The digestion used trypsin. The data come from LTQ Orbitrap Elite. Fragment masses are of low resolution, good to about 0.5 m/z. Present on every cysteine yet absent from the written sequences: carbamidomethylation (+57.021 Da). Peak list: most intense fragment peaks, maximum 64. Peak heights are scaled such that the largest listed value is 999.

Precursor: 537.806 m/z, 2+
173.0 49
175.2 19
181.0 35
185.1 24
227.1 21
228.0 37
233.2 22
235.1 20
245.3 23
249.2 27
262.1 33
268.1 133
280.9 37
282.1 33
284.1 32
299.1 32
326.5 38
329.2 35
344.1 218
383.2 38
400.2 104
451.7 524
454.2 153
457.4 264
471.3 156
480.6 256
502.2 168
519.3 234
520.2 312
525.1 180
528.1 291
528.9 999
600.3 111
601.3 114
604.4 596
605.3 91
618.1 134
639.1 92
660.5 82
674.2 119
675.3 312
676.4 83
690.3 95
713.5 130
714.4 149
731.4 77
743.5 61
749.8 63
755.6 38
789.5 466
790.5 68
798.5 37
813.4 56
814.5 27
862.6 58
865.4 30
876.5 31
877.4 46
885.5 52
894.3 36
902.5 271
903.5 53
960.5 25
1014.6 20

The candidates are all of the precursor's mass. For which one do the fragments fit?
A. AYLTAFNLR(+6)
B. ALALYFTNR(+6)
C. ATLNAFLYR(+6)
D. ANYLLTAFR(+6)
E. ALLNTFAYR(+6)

Choose C, ATLNAFLYR(+6). Matching the b and y ions to the spectrum gives 5 for A, 4 for B, 15 for C, 4 for D and 8 for E.

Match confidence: very high
Matched peaks:
- b2, 173.0
- y1, 181.0
- b3-H2O, 268.1
- y2, 344.1
- b4-NH3, 383.2
- b4, 400.2
- y7++, 451.7
- b5-NH3, 454.2
- y3, 457.4
- b5, 471.3
- y8++, 502.2
- precursor-H2O++, 528.9
- b6-H2O, 600.3
- b6-NH3, 601.3
- y4, 604.4
- y4 13C, 605.3
- y5, 675.3
- y5 13C, 676.4
- b7-H2O, 713.5
- b7-NH3, 714.4
- b7, 731.4
- y6, 789.5
- y6 13C, 790.5
- b8-H2O, 876.5
- b8-NH3, 877.4
- y7-NH3, 885.5
- b8, 894.3
- y7, 902.5
- y7 13C, 903.5